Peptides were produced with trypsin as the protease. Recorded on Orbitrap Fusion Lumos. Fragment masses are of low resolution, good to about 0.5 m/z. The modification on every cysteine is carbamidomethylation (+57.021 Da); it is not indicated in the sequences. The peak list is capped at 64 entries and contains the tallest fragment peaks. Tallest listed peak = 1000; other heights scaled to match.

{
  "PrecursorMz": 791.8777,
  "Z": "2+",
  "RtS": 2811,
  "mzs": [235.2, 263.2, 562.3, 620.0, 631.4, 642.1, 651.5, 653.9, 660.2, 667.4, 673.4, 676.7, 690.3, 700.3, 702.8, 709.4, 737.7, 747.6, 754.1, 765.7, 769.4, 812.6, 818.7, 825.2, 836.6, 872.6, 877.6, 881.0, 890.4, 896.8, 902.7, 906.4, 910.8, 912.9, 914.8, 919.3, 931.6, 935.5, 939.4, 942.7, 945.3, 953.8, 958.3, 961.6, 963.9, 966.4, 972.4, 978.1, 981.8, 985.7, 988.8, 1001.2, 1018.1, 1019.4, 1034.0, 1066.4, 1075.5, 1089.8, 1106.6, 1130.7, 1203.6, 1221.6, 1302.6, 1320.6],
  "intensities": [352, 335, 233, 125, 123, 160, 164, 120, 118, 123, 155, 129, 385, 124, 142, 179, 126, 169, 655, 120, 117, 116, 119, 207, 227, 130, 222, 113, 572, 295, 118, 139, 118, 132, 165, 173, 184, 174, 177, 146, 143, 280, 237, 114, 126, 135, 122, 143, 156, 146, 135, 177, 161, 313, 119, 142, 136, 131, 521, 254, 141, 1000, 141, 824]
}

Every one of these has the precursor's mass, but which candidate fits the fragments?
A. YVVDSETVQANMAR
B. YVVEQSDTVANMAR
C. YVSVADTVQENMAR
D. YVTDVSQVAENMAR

A
Totals of matched b and y ions: 8 for A, 5 for B, 4 for C and 4 for D.

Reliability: 0.99
Ions assigned: 235.2 [a2]; 263.2 [b2]; 562.3 [y5]; 690.3 [y6]; 890.4 [y8]; 1019.4 [y9]; 1075.5 [b10-NH3]; 1106.6 [y10]; 1203.6 [y11-H2O]; 1221.6 [y11]; 1302.6 [y12-H2O]; 1320.6 [y12]